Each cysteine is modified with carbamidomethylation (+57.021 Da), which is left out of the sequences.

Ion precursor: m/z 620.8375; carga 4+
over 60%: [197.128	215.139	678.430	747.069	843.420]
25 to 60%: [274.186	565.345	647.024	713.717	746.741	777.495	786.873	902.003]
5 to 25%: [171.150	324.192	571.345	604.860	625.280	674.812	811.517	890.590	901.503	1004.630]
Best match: EIVAEHGFELVDHNLVLYVRK, probability 99%
Mods: none
Molecular formula: C114H178N30O32
Precursor error: -0.6 ppm
Share of listed intensity explained: 72%
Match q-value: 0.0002
Protein's organism: Pseudomonas putida
Neutral mass: 2479.321 Da
Annotated peaks:
mz,ion
678.430,y5+
215.139,a2+
843.420,b15-H2O++
565.345,y4+
746.741,y19+++
777.495,y6+
713.717,y18+++
786.873,b14-H2O++
647.024,y16+++
902.003,y15++ iso1
901.503,y15++
890.590,y7+
1004.630,y8+
571.345,y9++
324.192,b3-H2O+

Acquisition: organism=Pseudomonas putida KT2440. Conditions of this sample: strain: PaW85 (KT2440 isogenic); material: whole cells; genotype: wild type; medium: M9 glucose + casamino acids; time: mid-log phase. Digest: trypsin. The mass spectrometer used for acquisition was LTQ Orbitrap XL.